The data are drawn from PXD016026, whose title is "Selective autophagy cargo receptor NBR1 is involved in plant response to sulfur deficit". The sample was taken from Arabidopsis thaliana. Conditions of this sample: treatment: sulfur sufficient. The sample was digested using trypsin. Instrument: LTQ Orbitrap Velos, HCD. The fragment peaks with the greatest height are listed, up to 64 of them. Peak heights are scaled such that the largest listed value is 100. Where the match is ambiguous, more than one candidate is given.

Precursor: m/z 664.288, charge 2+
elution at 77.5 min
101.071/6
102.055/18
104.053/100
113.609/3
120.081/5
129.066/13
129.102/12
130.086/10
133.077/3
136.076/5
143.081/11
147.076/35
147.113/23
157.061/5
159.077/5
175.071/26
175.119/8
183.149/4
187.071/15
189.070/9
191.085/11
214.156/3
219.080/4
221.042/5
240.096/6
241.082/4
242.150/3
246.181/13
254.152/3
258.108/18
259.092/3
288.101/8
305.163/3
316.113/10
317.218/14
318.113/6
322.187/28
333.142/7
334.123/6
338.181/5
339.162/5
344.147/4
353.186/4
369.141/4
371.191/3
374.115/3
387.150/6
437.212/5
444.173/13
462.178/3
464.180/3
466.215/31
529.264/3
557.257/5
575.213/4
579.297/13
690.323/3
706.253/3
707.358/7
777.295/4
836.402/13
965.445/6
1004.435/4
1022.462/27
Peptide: SSMGEEQIC(mmts)AVK [very strong]
PTMs: methylthio (MMTS) blocking on C9
Molecular formula: C52H90N14O20S3
Explained intensity: 77%
Bond coverage: 10 of 11
Observed mass: 1326.561 Da
Peaks accounted for: 101.07: imm(Q); 102.06: imm(E); 104.05: imm(M); 129.10: y1-H2O; 130.09: y1-NH3; 147.08: a2; 147.11: y1; 157.06: b2-H2O; 159.08: int GE-CO; 175.07: b2; 187.07: int GE; 189.07: int MG; 191.09: int SM-CO; 214.16: int QI-CO; 219.08: int SM; 221.04: int C(mmts)A; 240.10: int EQ-H2O; 241.08: int EE-H2O; 242.15: int QI; 246.18: y2; 258.11: int EQ; 259.09: int EE; 288.10: b3-H2O; 316.11: int GEE; 317.22: y3; 318.11: int MGE; 334.12: int IC(mmts)A; 369.14: int EEQ-H2O; 371.19: int EQI; 387.15: int EEQ; 444.17: int GEEQ; 466.22: y4; 579.30: y5; 707.36: y6; 836.40: y7; 965.45: y8; 1022.46: y9